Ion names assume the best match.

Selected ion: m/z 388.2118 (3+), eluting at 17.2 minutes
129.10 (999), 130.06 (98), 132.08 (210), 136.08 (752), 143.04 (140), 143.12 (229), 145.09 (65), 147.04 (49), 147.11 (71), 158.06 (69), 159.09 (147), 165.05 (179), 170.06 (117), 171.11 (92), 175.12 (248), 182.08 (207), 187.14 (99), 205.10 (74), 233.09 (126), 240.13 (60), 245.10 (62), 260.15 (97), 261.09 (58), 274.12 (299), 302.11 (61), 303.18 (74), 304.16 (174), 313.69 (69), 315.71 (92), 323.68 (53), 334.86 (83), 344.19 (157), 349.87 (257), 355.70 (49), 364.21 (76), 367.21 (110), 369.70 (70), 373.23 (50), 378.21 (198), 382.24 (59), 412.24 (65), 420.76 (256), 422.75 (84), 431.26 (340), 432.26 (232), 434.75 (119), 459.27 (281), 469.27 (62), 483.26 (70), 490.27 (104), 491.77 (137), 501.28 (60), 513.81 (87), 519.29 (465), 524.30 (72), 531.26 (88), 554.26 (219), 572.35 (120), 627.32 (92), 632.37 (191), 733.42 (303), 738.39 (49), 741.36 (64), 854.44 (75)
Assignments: y1 +R = 175.12, y2 +E = 304.16, y3 +K = 432.26, y4 +S = 519.29, y4^2 = 260.15, y5 +I = 632.37, y6 +T = 733.42, y6^2 = 367.21, y7^2 +K = 431.26, y8^2 +W = 524.30, y8^3 = 349.87, b2 +DW = 302.11, b4 +KT = 531.26, y4-18 = 501.28, y7-17^2 = 422.75, b5-17 = 627.32, a2 = 274.12, Imm-W = 159.09
Best hit: DWKTISKER
Match probability: 99%
Other contenders: -
PTMs: none | Chemical formula: C51H83N15O16 | Calculated monoisotopic mass: 1161.6142 Da | Precursor mass error: -0.6 ppm | Backbone bonds with an ion: 8 of 8 | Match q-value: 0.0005 | Protein match: Endophilin-B2 (SH3GLB2, Q9NR46) | Residues: 151-159 | Taxon: Homo sapiens

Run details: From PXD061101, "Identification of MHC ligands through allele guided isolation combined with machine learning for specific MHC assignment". Species: Homo sapiens. The study tests how the acetonitrile concentration used to elute MHC class I ligands from C18 cartridges changes which ligands are recovered, including modified peptides and allele-specific ligands. Immunoprecipitated MHC eluates from one cell line lysate were split and eluted with 5%, 20%, 35%, 50% acetonitrile or a sequential mix. The data also support a new MHC class I ligand prediction algorithm. Sample details: strain: LP-1; material: cell line MHC class I immunopeptides; extract: 35% acetonitrile C18 elution. No enzymatic digestion preceded the measurement of these peptides. MS instrument: Q Exactive | fragmentation: HCD.